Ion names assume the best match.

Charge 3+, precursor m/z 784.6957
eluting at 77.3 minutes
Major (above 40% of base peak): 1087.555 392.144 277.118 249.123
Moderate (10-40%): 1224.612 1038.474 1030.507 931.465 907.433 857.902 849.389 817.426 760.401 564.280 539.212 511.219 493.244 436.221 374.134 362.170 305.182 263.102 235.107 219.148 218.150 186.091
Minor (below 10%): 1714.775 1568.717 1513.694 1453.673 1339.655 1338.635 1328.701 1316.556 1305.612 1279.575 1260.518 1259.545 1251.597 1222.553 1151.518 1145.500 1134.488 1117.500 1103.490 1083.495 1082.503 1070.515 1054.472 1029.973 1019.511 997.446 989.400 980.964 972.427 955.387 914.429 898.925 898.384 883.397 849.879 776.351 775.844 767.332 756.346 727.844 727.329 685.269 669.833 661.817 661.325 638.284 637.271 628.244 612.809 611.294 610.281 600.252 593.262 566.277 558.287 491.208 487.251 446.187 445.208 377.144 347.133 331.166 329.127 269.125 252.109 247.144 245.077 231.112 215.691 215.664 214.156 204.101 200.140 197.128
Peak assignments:
* 218.150 = y2+ +AK
* 305.182 = y3+ +S
* 436.221 = y4+ +M
* 493.244 = y5+ +G
* 564.280 = y6+ +A
* 760.401 = y8+ +PV
* 817.426 = y9+ +G
* 931.465 = y10+ +N
* 1087.555 = y12+ +GV
* 1224.612 = y13+ +H
* 612.809 = y13++
* 669.833 = y14++ +N
* 1453.673 = y15+ +D
* 1714.775 = y17+ +FN
* 857.902 = y17++
* 907.433 = y18++ +V
* 980.964 = y19++ +F
* 1038.474 = y20++ +D
* 277.118 = b2+ +FE
* 392.144 = b3+ +D
* 539.212 = b4+ +F
* 638.284 = b5+ +V
* 1103.490 = b21++
* 200.140 = y2-H2O+
* 914.429 = y10-NH3+
* 661.325 = y14-NH3++
* 849.389 = y17-NH3++
* 898.925 = y18-NH3++
* 1029.973 = y20-NH3++
* 374.134 = b3-H2O+
* 767.332 = b6-H2O+
* 249.123 = a2+
* 511.219 = a4+
* 197.128 = PV internal
* 219.148 = FV-CO internal
* 235.107 = DF-CO internal
* 245.077 = ED internal
* 247.144 = FV internal
* 252.109 = NH internal
* 263.102 = DF internal
* 269.125 = NGP internal
* 362.170 = DFV internal
* 377.144 = FND internal
Peptide matches:
1. FEDFVFNDNHGVNGPVAGMSAK [very strong, 99%]
PTMs: none
Bond coverage: 17 of 21
Protein match: Aldehyde-alcohol dehydrogenase (adhE, A0AAX1K2M4)
Taxon: Streptococcus mutans
Measured neutral mass: 2351.065 Da
Order not shown by the fragments: F1-E2, F6-N7, G11-V12, P15-V16

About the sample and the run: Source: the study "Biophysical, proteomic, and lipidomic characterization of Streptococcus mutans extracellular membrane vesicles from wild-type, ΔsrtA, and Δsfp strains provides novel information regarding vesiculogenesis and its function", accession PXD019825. The sample is from Streptococcus mutans serotype C. Digestion was done with trypsin. Run on Q Exactive HF.